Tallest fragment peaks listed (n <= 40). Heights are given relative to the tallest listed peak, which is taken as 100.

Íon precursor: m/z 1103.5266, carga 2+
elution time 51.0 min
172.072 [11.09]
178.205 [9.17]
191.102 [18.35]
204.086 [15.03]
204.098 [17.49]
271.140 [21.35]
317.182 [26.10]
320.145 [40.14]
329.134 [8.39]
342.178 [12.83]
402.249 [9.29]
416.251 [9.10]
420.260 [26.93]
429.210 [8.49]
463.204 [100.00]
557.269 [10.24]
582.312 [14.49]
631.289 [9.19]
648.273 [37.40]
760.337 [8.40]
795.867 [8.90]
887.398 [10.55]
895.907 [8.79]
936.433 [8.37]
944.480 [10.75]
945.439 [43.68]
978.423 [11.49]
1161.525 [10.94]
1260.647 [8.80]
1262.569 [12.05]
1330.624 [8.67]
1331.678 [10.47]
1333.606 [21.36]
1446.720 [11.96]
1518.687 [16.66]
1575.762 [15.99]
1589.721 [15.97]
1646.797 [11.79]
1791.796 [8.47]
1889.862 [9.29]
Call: GNVASMAEDAKSTAGGAASNVLGQ [99%]
Monoisotopic mass: 2205.0332 Da; Precursor error: +2.5 ppm; Explained intensity: 50%; Bonds covered: 16 of 23; Source protein: Uncharacterized protein (LOC112291085, A9RXR2); Position in protein: 283-306; Taxon: Physcomitrium patens
Fragment ions:
172.072 [11.09] b2+
178.205 [9.17] unknown
191.102 [18.35] unknown
204.086 [15.03] unknown
204.098 [17.49] y2+
271.140 [21.35] b3+
317.182 [26.10] y3+
320.145 [40.14] unknown
329.134 [8.39] unknown
342.178 [12.83] b4+
402.249 [9.29] unknown
416.251 [9.10] y4+
420.260 [26.93] unknown
429.210 [8.49] b5+
463.204 [100.00] unknown
557.269 [10.24] unknown
582.312 [14.49] unknown
631.289 [9.19] b7+
648.273 [37.40] unknown
760.337 [8.40] b8+
795.867 [8.90] unknown
887.398 [10.55] b20-NH3++
895.907 [8.79] b20++
936.433 [8.37] b21-H2O++
944.480 [10.75] y11+
945.439 [43.68] b21++
978.423 [11.49] unknown
1161.525 [10.94] b12+
1260.647 [8.80] y14+
1262.569 [12.05] b13+
1330.624 [8.67] unknown
1331.678 [10.47] unknown
1333.606 [21.36] b14+
1446.720 [11.96] y16+
1518.687 [16.66] b17+
1575.762 [15.99] y17+
1589.721 [15.97] b18+
1646.797 [11.79] y18+
1791.796 [8.47] unknown
1889.862 [9.29] b21+

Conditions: Species sampled: Physcomitrium patens. Conditions of this sample: material: gametophore; extract: endogenous peptides. The peptides were measured without protease digestion. Mass spectrometer: Q Exactive HF. Fragmentation method: HCD.